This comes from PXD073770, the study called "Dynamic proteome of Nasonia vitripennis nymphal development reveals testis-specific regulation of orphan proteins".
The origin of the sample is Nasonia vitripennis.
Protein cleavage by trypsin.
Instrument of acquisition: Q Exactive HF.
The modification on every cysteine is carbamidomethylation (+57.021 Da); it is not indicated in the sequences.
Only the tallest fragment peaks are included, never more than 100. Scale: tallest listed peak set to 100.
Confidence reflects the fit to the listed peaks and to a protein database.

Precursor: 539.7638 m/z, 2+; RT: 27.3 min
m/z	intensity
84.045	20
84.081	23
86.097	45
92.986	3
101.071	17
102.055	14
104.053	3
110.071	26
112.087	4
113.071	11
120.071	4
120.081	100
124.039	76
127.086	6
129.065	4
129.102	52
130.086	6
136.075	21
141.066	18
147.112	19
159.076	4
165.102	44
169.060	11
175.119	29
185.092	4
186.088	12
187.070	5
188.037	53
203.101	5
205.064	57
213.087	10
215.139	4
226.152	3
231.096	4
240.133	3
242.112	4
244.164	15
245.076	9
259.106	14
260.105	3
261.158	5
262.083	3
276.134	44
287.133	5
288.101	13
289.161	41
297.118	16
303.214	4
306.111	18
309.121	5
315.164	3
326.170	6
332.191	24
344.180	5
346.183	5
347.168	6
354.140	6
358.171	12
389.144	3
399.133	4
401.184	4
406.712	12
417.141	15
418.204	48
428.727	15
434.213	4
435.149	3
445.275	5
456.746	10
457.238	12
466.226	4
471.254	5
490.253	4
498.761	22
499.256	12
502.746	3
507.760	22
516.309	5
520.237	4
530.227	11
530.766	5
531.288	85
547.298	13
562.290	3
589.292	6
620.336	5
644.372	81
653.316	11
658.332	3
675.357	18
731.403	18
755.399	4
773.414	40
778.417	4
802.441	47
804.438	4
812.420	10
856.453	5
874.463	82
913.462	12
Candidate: GM(+15.99)TEIIEGGR
Conf.: 99%
Formula: C43H75N13O17S
Theoretical neutral mass: 1077.5125 Da
Precursor mass error: +0.5 ppm
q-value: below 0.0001
Order not fixed by the main ion series: G1-M2
Identified fragments: 175.119 y1 +R | 289.161 y3 +GG | 418.204 y4 +E | 531.288 y5 +I | 644.372 y6 +I | 773.414 y7 +E | 874.463 y8 +T | 205.064 b2 +GM(+15.99) | 306.111 b3 +T | 435.149 b4 +E | 755.399 y7-18 | 856.453 y8-18 | 428.727 y8-18^2+ | 141.066 b2-64 | 242.112 b3-64 | 288.101 b3-18 | 417.141 b4-18 | 530.227 b5-18 | 507.760 precursor-64^2+ | 326.170 internal TEI-18 | 344.180 internal TEI | 84.045 E-18 immonium | 86.097 L/I immonium | 102.055 E immonium | 104.053 M immonium | 112.087 R-17 immonium
Apparently also in the isolation window: EGQGAYTTHQLVCR [z=3] - 187.070 b2 | 547.298 y4 | 675.357 y5 | 812.420 y6 | 913.462 y7